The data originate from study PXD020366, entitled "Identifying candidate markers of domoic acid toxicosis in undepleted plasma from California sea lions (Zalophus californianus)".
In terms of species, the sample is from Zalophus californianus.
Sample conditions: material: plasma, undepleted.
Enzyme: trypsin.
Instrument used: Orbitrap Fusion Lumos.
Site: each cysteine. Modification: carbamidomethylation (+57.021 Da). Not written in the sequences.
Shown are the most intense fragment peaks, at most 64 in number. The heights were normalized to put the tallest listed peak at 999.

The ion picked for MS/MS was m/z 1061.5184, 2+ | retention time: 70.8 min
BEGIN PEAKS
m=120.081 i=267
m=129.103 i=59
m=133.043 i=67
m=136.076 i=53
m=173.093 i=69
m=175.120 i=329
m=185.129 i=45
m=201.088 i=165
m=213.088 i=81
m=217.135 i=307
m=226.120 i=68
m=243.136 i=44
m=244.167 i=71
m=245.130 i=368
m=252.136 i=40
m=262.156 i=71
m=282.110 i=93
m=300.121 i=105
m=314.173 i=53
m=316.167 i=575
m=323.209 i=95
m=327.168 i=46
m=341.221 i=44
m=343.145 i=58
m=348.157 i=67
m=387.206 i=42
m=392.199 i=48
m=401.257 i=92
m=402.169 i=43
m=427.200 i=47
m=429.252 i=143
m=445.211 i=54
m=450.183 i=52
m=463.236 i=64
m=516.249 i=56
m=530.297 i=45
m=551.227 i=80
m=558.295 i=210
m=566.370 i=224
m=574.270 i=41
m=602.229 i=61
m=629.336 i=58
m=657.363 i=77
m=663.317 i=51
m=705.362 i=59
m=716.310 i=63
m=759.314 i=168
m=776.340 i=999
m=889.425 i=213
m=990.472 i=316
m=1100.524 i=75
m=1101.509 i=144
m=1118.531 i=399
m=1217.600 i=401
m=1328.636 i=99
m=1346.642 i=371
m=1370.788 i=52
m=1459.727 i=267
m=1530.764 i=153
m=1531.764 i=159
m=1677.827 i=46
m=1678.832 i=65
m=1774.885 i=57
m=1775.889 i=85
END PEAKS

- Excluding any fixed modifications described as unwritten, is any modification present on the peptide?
  No, none.

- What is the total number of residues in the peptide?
  Length: 18 residues.

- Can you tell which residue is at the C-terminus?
  It is arginine (R).

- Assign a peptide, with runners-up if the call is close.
  AEFPFALEVQTLPQTCDR 99%

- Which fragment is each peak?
  - immonium F, 120.081
- immonium C(cam), 133.043
- a2, 173.093
- y1, 175.120
- int. AL, 185.129
- b2, 201.088
- int. FP-CO, 217.135
- int. PQ, 226.120
- int. LE, 243.136
- int. FP, 245.130
- int. ALE, 314.173
- int. PFA, 316.167
- int. PQT, 327.168
- b3, 348.157
- int. FPF, 392.199
- b4-H2O, 427.200
- int. PFAL, 429.252
- b4, 445.211
- y3, 450.183
- int. FPFA, 463.236
- y4, 551.227
- int. PFALE, 558.295
- b5-H2O, 574.270
- int. PQTCD, 602.229
- int. PFALEV, 657.363
- b6, 663.317
- y6-NH3, 759.314
- y6, 776.340
- y7, 889.425
- y8, 990.472
- y9-H2O, 1100.524
- y9-NH3, 1101.509
- y9, 1118.531
- y10, 1217.600
- y11-H2O, 1328.636
- y11, 1346.642
- y12, 1459.727
- y13, 1530.764
- y13 13C, 1531.764
- y14, 1677.827
- y14 13C, 1678.832
- y15, 1774.885
- y15 13C, 1775.889

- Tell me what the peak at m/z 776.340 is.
  m/z 776.340: y6, the last 6 residues (PQTCDR), charge 1+.